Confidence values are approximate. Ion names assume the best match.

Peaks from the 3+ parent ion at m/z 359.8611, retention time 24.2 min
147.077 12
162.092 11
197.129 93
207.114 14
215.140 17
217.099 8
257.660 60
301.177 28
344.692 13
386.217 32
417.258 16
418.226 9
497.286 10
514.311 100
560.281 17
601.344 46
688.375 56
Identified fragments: 215.140 a2, 257.660 y4 2+, 301.177 y5 2+, 344.692 y6 2+, 417.258 y3, 418.226 y7 2+, 497.286 y4-NH3, 514.311 y4, 601.344 y5, 688.375 y6
Putative IDs:
* EIFSSPNRK, 99%
Molecular formula: C47H76N14O15 | Theoretical neutral mass: 1076.5615 Da | Mass error: +0.0 ppm | Bond coverage: 5 of 8 | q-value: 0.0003 | From protein: Myomesin-3 (Myom3, A2ABU4) | Measured neutral mass: 1076.561 Da | Stretches of unproven order: E1-I2, N7-K9

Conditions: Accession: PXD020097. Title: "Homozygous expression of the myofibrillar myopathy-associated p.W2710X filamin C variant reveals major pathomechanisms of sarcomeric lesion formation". Organism: Mus musculus. Laser microdissection of type I and II soleus fiber sarcoplasm; formic acid lysis, reduction/alkylation, tryptic digestion; ~200 ng peptides on UltiMate 3000 nano LC coupled to Q Exactive, label-free DDA; Mascot search, spectral counting. Peptides were generated by digestion with trypsin. MS used: Q Exactive.